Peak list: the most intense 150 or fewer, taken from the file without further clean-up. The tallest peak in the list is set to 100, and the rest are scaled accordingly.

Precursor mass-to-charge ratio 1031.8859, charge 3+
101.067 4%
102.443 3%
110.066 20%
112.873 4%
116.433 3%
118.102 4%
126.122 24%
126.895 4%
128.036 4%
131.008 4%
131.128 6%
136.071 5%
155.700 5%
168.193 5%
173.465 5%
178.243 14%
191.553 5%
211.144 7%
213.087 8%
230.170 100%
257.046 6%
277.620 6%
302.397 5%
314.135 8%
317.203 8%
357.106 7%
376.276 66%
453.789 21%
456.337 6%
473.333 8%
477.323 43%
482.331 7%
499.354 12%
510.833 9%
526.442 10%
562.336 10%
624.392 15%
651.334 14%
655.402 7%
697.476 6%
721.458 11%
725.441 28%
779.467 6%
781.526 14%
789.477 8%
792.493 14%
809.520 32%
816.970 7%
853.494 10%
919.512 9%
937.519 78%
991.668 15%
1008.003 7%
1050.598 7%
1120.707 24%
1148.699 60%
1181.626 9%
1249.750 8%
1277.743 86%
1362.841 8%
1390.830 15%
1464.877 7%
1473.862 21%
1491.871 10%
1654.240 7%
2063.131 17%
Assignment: [TMT6plex]-LRPAAAPLEELTM[Oxidation]GTSC[Carbamidomethyl]LPDTFTK[TMT6plex]
Conf.: confident
PTMs: a TMT 6/10/11-plex tag on the N-terminus, oxidation on M13, carbamidomethylation on C17 and a TMT 6/10/11-plex tag on K24
Elemental formula: C130[13C]8H227N31[15N]2O42S2
Monoisotopic mass: 3092.6292 Da
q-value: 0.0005
Protein's organism: Homo sapiens
Residues the ladder does not order: L1-R2, P3-A6, L8-E9, M13-C17, P19-D20
Peak identities: 126.12 -> reporter ion | 211.14 -> int(PL) | 213.09 -> int(PD) | 230.17 -> intact tag | 314.14 -> int(PDT) | 376.28 -> y1 | 453.79 -> b7(2+) | 477.32 -> y2 | 482.33 -> b2-NH3 | 499.35 -> b2 | 624.39 -> y3 | 721.46 -> b5-NH3 | 725.44 -> y4 | 781.53 -> a6 | 792.49 -> b6-NH3 | 809.52 -> b6 | 919.51 -> y6-H2O | 937.52 -> y6 | 1050.60 -> y7 | 1120.71 -> a9 | 1148.70 -> b9 | 1249.75 -> a10 | 1277.74 -> b10 | 1390.83 -> b11 | 1473.86 -> b12-H2O | 1491.87 -> b12

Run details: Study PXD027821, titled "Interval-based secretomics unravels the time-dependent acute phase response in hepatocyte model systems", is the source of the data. The origin of the sample is Homo sapiens. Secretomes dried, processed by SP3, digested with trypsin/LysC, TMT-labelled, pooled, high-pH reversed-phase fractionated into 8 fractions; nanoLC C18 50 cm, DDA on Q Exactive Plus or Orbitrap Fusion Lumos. Recorded for this sample: material: secretome (cell culture supernatant). The proteins underwent trypsin digestion.